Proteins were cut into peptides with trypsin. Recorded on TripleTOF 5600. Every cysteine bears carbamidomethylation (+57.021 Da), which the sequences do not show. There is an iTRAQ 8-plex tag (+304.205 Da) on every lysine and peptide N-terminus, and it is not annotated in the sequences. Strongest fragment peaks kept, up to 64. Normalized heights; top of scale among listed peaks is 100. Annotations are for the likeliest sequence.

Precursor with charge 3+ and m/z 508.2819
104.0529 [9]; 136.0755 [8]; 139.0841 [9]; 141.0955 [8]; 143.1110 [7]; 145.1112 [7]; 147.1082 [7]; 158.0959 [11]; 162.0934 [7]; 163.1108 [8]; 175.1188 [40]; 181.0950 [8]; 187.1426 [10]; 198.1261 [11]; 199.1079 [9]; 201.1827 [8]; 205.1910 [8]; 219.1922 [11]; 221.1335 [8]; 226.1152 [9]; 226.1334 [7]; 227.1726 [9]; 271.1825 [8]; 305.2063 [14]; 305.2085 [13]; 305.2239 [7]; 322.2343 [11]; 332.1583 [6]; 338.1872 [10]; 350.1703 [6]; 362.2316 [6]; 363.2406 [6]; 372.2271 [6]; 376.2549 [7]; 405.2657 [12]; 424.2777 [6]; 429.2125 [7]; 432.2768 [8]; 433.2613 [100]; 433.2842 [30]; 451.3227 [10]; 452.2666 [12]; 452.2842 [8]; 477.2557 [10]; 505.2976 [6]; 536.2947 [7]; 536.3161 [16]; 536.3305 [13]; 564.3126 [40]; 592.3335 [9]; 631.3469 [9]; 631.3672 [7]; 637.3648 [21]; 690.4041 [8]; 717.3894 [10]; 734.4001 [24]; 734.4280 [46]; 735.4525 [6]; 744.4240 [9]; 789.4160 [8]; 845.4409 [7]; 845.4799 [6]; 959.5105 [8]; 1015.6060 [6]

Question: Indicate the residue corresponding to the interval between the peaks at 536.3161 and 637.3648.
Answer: The gap equals 101.0487 and corresponds to threonine (T), which has a residue mass of 101.0477.

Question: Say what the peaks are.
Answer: 104.0529 (immonium M) | 175.1188 (y1) | 332.1583 (int TFT-18) | 350.1703 (int TFT) | 372.2271 (y3-17) | 536.3161 (y4) | 564.3126 (b2) | 637.3648 (y5) | 717.3894 (y6-17) | 734.4280 (y6) | 789.4160 (b4) | 845.4409 (y7-17)

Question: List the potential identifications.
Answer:
1. QMPQPTFTLR - very high

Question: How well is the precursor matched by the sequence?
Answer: The deviation from the calculated m/z of 508.2833 is -2.7 ppm.

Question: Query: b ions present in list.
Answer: b2 and b4.